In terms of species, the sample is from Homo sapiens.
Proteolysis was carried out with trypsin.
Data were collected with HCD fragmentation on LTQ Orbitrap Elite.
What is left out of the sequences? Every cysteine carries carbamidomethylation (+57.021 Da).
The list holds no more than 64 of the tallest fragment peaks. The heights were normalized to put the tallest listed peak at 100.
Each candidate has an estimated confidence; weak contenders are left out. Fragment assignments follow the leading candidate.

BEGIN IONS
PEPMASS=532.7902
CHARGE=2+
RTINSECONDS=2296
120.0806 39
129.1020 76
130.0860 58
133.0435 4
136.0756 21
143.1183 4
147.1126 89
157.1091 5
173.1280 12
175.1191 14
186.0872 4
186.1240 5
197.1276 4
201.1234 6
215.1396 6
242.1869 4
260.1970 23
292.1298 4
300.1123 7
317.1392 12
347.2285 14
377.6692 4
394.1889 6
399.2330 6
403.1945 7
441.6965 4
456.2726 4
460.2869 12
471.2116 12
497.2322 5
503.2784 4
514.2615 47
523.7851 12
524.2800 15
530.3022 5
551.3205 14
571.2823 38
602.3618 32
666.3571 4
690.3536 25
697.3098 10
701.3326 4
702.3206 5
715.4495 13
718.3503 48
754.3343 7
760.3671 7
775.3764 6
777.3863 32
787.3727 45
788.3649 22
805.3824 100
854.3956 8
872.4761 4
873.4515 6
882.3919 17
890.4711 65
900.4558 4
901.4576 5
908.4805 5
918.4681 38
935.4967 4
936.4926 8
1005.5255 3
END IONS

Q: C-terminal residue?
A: K, that is, lysine.

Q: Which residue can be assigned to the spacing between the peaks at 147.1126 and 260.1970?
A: Difference 113.0844, in line with leucine or isoleucine (L/I) (residue mass 113.0841).

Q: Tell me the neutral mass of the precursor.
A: The value is 1063.566 Da, the product of (m/z − 1.00728) and 2.

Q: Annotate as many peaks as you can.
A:
y1	147.1126
y2	260.1970
y3	347.2285
y5	551.3205
b3	399.2330
b4	514.2615
b5	571.2823
b6	718.3503
b7	805.3824
b7++	403.1945
b8	918.4681
y1-H2O	129.1020
y1-NH3	130.0860
y2-H2O	242.1869
b4-NH3	497.2322
b7-H2O	787.3727
b7-H2O++	394.1889
b8-H2O	900.4558
a6	690.3536
a7	777.3863
a8	890.4711
p-H2O++	523.7851
p-NH3++	524.2800
int SL-CO	173.1280
int SL	201.1234
int GFS	292.1298
imm(F)	120.0806

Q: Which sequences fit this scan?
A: RIEDGFSLK (prob. 99%)